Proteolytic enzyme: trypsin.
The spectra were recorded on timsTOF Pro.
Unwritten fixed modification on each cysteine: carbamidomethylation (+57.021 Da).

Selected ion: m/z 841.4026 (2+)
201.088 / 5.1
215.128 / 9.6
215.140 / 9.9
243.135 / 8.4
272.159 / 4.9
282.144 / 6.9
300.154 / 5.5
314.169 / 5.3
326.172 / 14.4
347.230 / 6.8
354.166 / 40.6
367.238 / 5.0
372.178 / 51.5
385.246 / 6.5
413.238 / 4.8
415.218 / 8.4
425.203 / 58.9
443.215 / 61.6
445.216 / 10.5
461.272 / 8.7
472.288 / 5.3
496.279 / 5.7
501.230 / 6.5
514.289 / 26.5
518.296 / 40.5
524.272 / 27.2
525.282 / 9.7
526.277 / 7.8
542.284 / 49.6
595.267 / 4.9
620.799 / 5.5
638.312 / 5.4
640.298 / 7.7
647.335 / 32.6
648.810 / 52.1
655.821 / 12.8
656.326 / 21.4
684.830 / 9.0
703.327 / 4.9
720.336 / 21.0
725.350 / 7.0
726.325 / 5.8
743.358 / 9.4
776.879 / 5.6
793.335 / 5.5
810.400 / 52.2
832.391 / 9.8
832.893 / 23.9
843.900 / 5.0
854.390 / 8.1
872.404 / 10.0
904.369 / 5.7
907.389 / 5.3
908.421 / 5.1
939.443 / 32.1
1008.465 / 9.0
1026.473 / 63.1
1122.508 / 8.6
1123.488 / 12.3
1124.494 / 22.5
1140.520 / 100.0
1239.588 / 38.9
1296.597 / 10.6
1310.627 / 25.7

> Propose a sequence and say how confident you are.
#1 ELEAVNSEYEGNLSK 99%

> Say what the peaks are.
internal EA (201.088) | a2 (215.140) | b2 (243.135) | internal EAV-H2O (282.144) | internal EAV (300.154) | y3 (347.230) | b3-H2O (354.166) | b3 (372.178) | internal LEAV (413.238) | a4 (415.218) | b4-H2O (425.203) | b4 (443.215) | y4 (461.272) | a5 (514.289) | y5 (518.296) | b5-H2O (524.272) | b5 (542.284) | b6-H2O (638.312) | y6 (647.335) | y12++ (655.821) | b6 (656.326) | y13++ (720.336) | b7-H2O (725.350) | b7 (743.358) | y14++ (776.879) | y7 (810.400) | precursor-H2O++ (832.391) | precursor-NH3++ (832.893) | b8-H2O (854.390) | b8 (872.404) | y8 (939.443) | y9-H2O (1008.465) | y9 (1026.473) | y10-H2O (1122.508) | y10-NH3 (1123.488) | y10 (1140.520) | y11 (1239.588) | y12 (1310.627)

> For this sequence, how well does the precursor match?
A theoretical m/z of 841.3994 puts the error at +3.8 ppm.

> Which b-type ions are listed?
b2, b3, b4, b5, b6, b7 and b8.

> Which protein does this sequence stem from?
Insulin-degrading enzyme (EDS130_LOCUS17987, A0A814LAG0, Adineta ricciae), residues 151 to 165; number of other genes with the same peptide: 2.

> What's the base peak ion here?
The peak at m/z 1140.520 comes from y10, that is, the last 10 residues (NSEYEGNLSK), charge 1+.